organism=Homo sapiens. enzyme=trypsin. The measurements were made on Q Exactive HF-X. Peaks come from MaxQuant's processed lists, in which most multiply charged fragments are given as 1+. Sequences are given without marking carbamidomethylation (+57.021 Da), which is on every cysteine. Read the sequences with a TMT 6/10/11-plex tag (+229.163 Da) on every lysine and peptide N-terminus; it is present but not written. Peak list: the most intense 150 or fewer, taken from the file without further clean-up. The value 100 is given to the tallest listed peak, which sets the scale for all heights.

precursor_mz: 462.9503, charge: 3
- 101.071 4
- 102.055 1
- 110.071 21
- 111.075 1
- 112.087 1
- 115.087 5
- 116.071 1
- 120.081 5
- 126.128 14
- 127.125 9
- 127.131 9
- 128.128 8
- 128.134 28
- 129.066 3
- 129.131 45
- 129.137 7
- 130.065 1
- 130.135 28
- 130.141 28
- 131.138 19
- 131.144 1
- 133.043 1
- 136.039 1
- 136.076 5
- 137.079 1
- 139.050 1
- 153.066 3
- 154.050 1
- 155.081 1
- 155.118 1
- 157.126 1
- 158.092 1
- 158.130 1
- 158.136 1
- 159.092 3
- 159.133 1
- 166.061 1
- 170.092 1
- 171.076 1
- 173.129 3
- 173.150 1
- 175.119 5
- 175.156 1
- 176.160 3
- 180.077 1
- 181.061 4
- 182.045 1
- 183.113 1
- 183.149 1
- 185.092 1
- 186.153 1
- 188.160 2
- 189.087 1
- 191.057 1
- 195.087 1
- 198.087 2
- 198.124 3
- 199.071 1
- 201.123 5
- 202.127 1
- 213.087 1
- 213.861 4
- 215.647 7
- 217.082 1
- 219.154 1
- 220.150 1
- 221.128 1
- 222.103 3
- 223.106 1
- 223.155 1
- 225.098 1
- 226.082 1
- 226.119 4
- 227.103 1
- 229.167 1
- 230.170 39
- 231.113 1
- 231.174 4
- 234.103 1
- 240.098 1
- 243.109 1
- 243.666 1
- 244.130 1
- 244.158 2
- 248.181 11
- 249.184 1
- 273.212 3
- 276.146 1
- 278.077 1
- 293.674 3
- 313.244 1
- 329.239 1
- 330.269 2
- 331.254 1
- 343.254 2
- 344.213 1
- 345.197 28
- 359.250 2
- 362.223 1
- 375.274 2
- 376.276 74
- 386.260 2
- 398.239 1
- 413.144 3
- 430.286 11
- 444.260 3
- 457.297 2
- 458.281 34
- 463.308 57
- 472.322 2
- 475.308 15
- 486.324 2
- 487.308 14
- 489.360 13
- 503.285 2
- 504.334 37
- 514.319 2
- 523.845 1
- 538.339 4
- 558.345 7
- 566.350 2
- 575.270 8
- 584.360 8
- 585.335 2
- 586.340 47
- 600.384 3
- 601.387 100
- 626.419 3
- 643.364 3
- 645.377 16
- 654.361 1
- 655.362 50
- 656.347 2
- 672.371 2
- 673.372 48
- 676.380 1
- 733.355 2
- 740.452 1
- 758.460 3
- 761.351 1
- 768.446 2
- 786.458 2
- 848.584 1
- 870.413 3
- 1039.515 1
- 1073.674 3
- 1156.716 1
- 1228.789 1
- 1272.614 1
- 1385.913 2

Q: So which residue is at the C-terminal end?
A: K = lysine.

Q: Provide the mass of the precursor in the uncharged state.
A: Applying (m/z − 1.00728) × 3 yields 1385.829 Da.

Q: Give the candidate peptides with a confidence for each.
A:
1. DIQSLPQK (99%)

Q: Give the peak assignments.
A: y1 at 376.276, y2 at 504.334, y3 at 601.387, b1 at 345.197, b2 at 458.281, b3 at 586.340, b4 at 673.372, b5 at 786.458, y1-NH3 at 359.250, y2-H2O at 486.324, y2-NH3 at 487.308, y2-NH3^2+ at 244.158, y3-NH3 at 584.360, b4-H2O at 655.362, b4-NH3 at 656.347, b5-H2O at 768.446, a2 at 430.286, a3 at 558.345, a4 at 645.377, a5 at 758.460, int. SL-CO at 173.129, int. SL-H2O at 183.113, int. PQ-CO at 198.124, int. SL at 201.123, int. PQ at 226.119, imm. Q at 101.071, cleaved tag at 230.170, tag reporter at 126.128, tag reporter at 127.125, tag reporter at 127.131, tag reporter at 128.128, tag reporter at 128.134, tag reporter at 129.131, tag reporter at 129.137, tag reporter at 130.135, tag reporter at 130.141, tag reporter at 131.138, tag reporter at 131.144, int. SL isotope at 202.127, cleaved tag isotope at 231.174